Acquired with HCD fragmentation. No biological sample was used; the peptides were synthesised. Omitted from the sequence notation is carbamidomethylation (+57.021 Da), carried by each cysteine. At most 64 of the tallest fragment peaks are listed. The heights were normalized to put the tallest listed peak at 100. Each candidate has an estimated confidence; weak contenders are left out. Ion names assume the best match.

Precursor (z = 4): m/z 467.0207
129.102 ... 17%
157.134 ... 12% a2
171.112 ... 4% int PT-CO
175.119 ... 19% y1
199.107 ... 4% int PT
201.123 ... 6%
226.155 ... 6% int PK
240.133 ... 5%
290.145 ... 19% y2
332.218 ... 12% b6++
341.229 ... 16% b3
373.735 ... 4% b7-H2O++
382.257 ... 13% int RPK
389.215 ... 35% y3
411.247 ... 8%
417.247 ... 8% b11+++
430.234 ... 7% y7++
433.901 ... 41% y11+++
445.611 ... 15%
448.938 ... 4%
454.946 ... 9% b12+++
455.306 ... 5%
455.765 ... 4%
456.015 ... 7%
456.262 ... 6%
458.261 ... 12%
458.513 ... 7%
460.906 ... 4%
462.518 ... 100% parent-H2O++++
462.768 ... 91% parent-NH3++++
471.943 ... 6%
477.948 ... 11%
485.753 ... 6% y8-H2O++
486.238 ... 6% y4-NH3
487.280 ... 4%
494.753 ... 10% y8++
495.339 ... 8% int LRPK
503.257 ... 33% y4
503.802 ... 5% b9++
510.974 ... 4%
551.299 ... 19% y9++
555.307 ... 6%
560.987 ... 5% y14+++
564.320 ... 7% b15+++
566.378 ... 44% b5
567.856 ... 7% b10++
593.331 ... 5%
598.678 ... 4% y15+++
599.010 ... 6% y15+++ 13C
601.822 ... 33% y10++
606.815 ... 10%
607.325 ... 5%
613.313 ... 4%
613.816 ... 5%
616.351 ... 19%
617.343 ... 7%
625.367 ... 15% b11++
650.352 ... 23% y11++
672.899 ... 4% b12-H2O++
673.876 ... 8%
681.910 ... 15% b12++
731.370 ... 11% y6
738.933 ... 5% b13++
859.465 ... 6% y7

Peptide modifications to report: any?
No, nothing to report.

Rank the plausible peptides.
ALRPKPTLEKDLNVDR (confidence 99%)

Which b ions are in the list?
b3, b5, b6, b9, b10, b11, b12, b13 and b15.

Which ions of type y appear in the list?
y1, y2, y3, y4, y6, y7, y8, y9, y10, y11, y14 and y15.